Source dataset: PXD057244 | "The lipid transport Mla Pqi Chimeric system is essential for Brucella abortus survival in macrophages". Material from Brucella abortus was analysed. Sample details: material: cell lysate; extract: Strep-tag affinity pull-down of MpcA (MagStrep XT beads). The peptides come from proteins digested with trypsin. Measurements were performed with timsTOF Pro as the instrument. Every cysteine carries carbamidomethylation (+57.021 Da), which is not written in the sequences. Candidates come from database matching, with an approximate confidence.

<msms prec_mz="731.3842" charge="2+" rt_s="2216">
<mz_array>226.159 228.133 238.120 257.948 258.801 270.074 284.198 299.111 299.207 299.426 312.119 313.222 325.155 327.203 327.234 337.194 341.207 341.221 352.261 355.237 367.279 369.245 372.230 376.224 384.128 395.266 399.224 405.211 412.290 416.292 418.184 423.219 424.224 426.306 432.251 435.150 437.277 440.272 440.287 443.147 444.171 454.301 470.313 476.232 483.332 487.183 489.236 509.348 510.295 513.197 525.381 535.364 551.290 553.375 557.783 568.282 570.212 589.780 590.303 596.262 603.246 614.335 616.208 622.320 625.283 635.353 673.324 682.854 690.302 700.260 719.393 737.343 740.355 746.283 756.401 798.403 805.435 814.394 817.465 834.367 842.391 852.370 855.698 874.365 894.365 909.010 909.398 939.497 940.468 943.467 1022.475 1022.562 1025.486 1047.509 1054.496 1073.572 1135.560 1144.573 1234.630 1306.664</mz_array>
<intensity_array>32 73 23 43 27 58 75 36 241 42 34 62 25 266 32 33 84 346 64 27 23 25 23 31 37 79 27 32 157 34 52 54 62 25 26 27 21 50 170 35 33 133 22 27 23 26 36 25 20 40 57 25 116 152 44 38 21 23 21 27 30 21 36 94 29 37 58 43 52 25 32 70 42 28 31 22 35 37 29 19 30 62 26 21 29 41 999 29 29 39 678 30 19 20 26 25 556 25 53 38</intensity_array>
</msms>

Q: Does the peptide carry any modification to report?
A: No, nothing to report.

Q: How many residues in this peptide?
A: Peptide length = 14 residues.

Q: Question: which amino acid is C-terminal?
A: K (lysine).

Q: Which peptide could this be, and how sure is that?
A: VGAVLLGDDAQEFK
Chance of being right: 99%

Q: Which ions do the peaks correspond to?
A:
423.22 → y3
551.29 → y4
622.32 → y5
737.34 → y6
852.37 → y7
909.40 → y8
1022.48 → y9
1135.56 → y10
568.28 → y10++
1234.63 → y11
228.13 → b3
327.20 → b4
440.29 → b5
553.38 → b6
405.21 → y3-H2O
834.37 → y7-H2O
673.32 → y13-NH3++
535.36 → b6-H2O
299.21 → a4
412.29 → a5
284.20 → internal AVL
399.22 → internal LLGD
444.17 → internal DAQE

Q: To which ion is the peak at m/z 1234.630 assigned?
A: At m/z 1234.630: y11, corresponding to the last 11 residues (VLLGDDAQEFK), charge 1+.

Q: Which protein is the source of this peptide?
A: Amidase domain-containing protein (BruAb2_0098, Q579Y5), residues 183 to 196.